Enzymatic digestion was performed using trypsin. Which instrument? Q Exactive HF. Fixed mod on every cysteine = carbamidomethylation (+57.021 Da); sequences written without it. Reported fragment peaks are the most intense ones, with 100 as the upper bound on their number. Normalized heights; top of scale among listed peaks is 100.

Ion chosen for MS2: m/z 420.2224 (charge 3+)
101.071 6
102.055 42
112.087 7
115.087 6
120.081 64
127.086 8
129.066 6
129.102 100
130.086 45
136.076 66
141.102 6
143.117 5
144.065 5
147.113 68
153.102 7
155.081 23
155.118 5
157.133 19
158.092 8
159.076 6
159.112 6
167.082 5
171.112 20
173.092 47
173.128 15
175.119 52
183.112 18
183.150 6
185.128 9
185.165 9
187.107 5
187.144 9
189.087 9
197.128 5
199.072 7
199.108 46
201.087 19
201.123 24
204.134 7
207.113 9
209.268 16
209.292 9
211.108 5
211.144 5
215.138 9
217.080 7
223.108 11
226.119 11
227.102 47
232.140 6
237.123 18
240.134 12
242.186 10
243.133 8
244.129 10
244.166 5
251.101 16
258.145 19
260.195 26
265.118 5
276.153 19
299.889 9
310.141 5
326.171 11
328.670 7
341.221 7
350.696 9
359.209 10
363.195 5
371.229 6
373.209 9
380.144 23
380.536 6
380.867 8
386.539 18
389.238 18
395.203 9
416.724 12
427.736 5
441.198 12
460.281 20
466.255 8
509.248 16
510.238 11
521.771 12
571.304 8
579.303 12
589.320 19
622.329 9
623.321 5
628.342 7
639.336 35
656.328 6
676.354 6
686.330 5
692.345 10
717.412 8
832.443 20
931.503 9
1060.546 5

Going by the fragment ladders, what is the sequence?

For the precursor at m/z 420.2224 in charge state 3+, the neutral mass is 1257.645 Da.

y ions in order from the C-terminus, measured from water plus a proton (19.018):
y1 147.113: +128.095 = K
y2 276.153: +129.040 = E
y3 389.238: +113.085 = L/I
y4 460.281: +71.043 = A
y5 589.320: +129.039 = E
y6 717.412: +128.092 = K
y7 832.443: +115.031 = D
y8 931.503: +99.060 = V
y9 1060.546: +129.043 = E
Delta mass, final y ion to intact peptide (MH+): 198.11 = a gap (could be P + T, in either order)

These steps get as far as (198.11 Da)EVDKEALEK, leaving the gaps open. Each L may be isoleucine.

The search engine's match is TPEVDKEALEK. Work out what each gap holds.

TP accounts for the 198.11 gap (calc. 198.100).
Total: 1257.645 Da calculated, 1257.645 Da from the precursor.

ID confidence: 99%
Fragment annotation: y1-H2O = 129.102 | y1 = 147.113 | b2 = 199.108 | y1-NH3 = 130.086 | immonium E = 102.055 | a2 = 171.112 | y4 = 460.281 | y7 = 832.443 | y2-H2O = 258.145 | y2 = 276.153 | y5 = 589.320 | y3 = 389.238 | y10^3 = 386.539 | y9-H2O^2 = 521.771 | int PEVD = 441.198 | y10^2 = 579.303 | y7^2 = 416.724 | int PEV = 326.171 | y6^2 = 359.209 | y8 = 931.503 | y6-NH3^2 = 350.696 | y5-H2O = 571.304 | y6 = 717.412 | y8^2 = 466.255 | y3-H2O = 371.229 | y9 = 1060.546 | b3-H2O = 310.141